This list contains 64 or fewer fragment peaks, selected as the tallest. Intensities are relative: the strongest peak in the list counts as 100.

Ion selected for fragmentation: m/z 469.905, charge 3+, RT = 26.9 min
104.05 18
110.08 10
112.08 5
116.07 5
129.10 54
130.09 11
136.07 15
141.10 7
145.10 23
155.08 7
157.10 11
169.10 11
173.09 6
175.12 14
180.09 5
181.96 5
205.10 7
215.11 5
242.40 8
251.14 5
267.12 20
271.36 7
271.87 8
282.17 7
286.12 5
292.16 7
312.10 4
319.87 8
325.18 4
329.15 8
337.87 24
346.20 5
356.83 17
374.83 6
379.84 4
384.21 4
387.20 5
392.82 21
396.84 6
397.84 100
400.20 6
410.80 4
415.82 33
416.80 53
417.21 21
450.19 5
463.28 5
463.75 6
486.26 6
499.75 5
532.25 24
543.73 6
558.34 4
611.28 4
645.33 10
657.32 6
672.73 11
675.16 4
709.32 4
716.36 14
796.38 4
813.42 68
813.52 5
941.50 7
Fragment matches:
175.12  y1
417.21  y4
532.25  y5
645.33  y6
716.36  y7
813.42  y8
941.50  y9
173.09  b2
215.11  y2-17
329.15  y3-17
400.20  y4-17
796.38  y8-17
155.08  b2-18
286.12  b3-18
145.10  a2
104.05  imm. M
136.07  imm. Y
Shortlist:
- ATMYKPAIDANGR (prob. 99%)
Calculated monoisotopic mass: 1406.6976 Da | Backbone bonds with an ion: 8 of 12 | Protein: GMP reductase (guaB1, Q8NM99) | Residues: 202-214 | Protein's organism: Corynebacterium glutamicum | Measured neutral mass: 1406.693 Da | Stretches of unproven order: A1-T2, M3-Y4, A10-G12

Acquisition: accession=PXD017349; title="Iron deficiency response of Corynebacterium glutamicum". Sample source (organism): Corynebacterium glutamicum ATCC 13032. Cells disrupted by bead beating; soluble proteins digested in solution with trypsin; ultrafiltered through a 10 kDa filter; nanoLC-MS/MS shotgun (DDA) and SWATH-MS on a TripleTOF 6600. The sample: strain: ATCC 13032; genotype: wild type; material: cells; medium: glucose minimal medium; time: late exponential phase; treatment: regular iron; dose: 36 µM iron. Proteolysis: trypsin. Source instrument: TripleTOF 6600.